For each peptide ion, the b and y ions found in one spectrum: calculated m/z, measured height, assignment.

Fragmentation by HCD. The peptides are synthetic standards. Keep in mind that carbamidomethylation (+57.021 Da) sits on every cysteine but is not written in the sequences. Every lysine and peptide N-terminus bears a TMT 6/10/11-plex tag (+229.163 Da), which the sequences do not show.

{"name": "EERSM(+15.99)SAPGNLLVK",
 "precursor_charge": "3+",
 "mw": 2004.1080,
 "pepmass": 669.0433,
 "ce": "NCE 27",
 "peak_mz": [1040.667, 1036.493, 969.629, 872.577, 823.958, 815.555, 815.427, 765.893, 709.351, 701.512, 652.809, 595.787, 588.428, 567.277, 518.750, 488.255, 485.318, 483.232, 475.344, 439.716, 376.276, 366.198, 359.213, 322.682],
 "ab": [5, 6, 23, 4, 10, 3, 16, 43, 59, 17, 49, 7, 70, 3, 39, 10, 43, 13, 100, 7, 80, 7, 13, 6],
 "label": ["y8", "b7", "y7", "y6", "y13 2+", "y5", "b13 2+", "b12 2+", "b11 2+", "y4", "b10 2+", "b9 2+", "y3", "b8 2+", "b7 2+", "b2", "y7 2+", "b6 2+", "y2", "b5 2+", "y1", "b4 2+", "b1", "b3 2+"]}

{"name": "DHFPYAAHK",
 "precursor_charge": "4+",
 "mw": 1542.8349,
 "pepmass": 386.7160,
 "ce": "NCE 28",
 "peak_mz": [818.472, 655.409, 629.324, 584.372, 531.800, 516.261, 513.335, 482.256, 480.742, 458.266, 445.224, 409.740, 376.276, 363.692, 354.869, 345.197, 328.208, 315.166, 305.846, 292.690, 257.171, 241.632],
 "ab": [2, 9, 7, 12, 5, 2, 24, 100, 6, 94, 6, 29, 38, 3, 2, 25, 27, 8, 26, 11, 24, 26],
 "label": ["y5", "y4", "b3", "y3", "y7 2+", "b7 2+", "y2", "b2", "b6 2+", "y6 2+", "b5 2+", "y5 2+", "y1", "b4 2+", "y7 3+", "b1", "y4 2+", "b3 2+", "y6 3+", "y3 2+", "y2 2+", "b2 2+"]}

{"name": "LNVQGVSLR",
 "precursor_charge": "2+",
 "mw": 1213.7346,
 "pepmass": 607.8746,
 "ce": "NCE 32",
 "peak_mz": [1040.630, 927.546, 872.495, 840.514, 758.452, 741.446, 684.424, 659.383, 556.366, 531.325, 474.303, 457.297, 375.235, 343.254, 288.203, 175.119],
 "ab": [31, 57, 100, 65, 21, 57, 40, 29, 31, 22, 4, 36, 10, 66, 7, 97],
 "label": ["b8", "b7", "y8", "b6", "y7", "b5", "b4", "y6", "b3", "y5", "y4", "b2", "y3", "b1", "y2", "y1"]}

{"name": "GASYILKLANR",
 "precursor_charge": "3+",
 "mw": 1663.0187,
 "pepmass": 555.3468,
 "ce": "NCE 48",
 "peak_mz": [1219.772, 1056.709, 943.625, 834.492, 830.541, 721.408, 688.439, 608.324, 596.379, 528.858, 473.283, 445.261, 360.199, 358.229, 289.162, 287.192, 175.119],
 "ab": [5, 4, 9, 26, 8, 52, 4, 100, 32, 5, 20, 78, 17, 27, 10, 20, 73],
 "label": ["y8", "y7", "y6", "b6", "y5", "b5", "b9 2+", "b4", "b7 2+", "y7 2+", "y4", "b3", "y3", "b2", "y2", "b1", "y1"]}

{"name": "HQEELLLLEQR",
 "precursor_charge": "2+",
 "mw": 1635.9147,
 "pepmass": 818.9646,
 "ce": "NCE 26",
 "peak_mz": [1462.810, 1334.752, 1270.700, 1205.709, 1142.642, 1092.625, 1013.599, 979.541, 753.373, 624.330, 495.288, 490.274, 367.229, 303.178, 175.119],
 "ab": [39, 100, 69, 36, 26, 48, 38, 34, 21, 25, 28, 23, 43, 90, 21],
 "label": ["b10", "b9", "y10", "b8", "y9", "b7", "y8", "b6", "b4", "b3", "b2", "b6 2+", "b1", "y2", "y1"]}

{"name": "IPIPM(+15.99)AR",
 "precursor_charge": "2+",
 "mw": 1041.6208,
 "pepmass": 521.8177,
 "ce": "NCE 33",
 "peak_mz": [797.479, 700.381, 553.391, 440.307, 343.254, 246.156, 175.119],
 "ab": [2, 54, 32, 3, 100, 5, 17],
 "label": ["b5", "y6", "b3", "b2", "b1", "y2", "y1"]}

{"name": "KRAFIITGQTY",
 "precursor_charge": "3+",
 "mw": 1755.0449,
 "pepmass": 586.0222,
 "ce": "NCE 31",
 "peak_mz": [1345.872, 787.993, 737.469, 673.440, 644.929, 594.405, 537.863, 481.321, 372.268, 283.129, 182.081],
 "ab": [2, 19, 100, 44, 18, 19, 10, 2, 1, 23, 29],
 "label": ["b8", "b10 2+", "b9 2+", "b8 2+", "b7 2+", "b6 2+", "b5 2+", "b4 2+", "b2 2+", "y2", "y1"]}

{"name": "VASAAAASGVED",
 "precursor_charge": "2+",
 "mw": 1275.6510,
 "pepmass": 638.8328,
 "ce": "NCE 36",
 "peak_mz": [1014.578, 915.510, 858.488, 771.456, 700.419, 629.382, 558.345, 487.308, 400.276, 329.239, 263.087, 134.045],
 "ab": [12, 40, 19, 33, 75, 100, 28, 7, 13, 11, 14, 12],
 "label": ["b10", "b9", "b8", "b7", "b6", "b5", "b4", "b3", "b2", "b1", "y2", "y1"]}